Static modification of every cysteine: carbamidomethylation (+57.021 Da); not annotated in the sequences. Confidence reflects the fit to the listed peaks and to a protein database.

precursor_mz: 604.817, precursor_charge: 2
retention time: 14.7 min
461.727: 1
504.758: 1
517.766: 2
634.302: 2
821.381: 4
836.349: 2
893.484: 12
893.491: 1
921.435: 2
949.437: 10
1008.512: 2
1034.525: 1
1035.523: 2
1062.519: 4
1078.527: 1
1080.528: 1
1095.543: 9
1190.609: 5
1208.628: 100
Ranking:
  ISDYRGEQLK | 99%
PTMs: none
Molecular formula: C52H85N15O18
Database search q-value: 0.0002
Order not shown by the fragments: Y4-E7
Fragment annotation: 893.48 -> y7+, 1008.51 -> y8+, 504.76 -> y8++, 1095.54 -> y9+, 821.38 -> b7+, 949.44 -> b8+, 1062.52 -> b9+, 1034.53 -> a9+, 1208.63 -> precursor+, 1035.52 -> a9+ iso1

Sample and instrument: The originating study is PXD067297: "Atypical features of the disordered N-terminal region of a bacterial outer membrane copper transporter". The specimen is from Caulobacter vibrioides NA1000. Peptides were generated by digestion with trypsin. The peptides were measured on timsTOF Pro.